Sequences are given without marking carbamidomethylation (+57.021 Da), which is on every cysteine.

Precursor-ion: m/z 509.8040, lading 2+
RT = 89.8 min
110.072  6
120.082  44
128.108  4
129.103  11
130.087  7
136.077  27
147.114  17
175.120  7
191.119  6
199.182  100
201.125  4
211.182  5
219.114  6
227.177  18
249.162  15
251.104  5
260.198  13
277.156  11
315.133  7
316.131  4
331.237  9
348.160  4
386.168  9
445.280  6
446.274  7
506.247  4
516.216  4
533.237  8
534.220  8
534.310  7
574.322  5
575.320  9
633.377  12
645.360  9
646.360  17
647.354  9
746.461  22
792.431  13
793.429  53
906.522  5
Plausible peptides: {"LIFAENAIK": "99%"}
Molecular formula: C48H79N11O13
Theoretical neutral mass: 1017.5859 Da
Mass error: +7.4 ppm
Explained intensity: 53%
Cleavages seen: 7 of 8
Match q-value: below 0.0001
Marked peaks:
147.114 → y1+
260.198 → y2+
331.237 → y3+
645.360 → y6+
792.431 → y7+
227.177 → b2+
445.280 → b4+
574.322 → b5+
129.103 → y1-H2O+
130.087 → y1-NH3+
199.182 → a2+
191.119 → int(FA-CO)
219.114 → int(FA)
315.133 → int(AEN)
348.160 → int(FAE)
386.168 → int(AENA)
120.082 → immonium F

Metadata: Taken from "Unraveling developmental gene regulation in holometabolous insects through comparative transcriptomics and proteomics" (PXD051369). Derived from Bombyx mori. Sample details: material: whole animal; time: egg, freshly laid (white); stage: egg. Protease used: trypsin. Acquisition details: instrument Orbitrap Exploris 480, fragmentation HCD.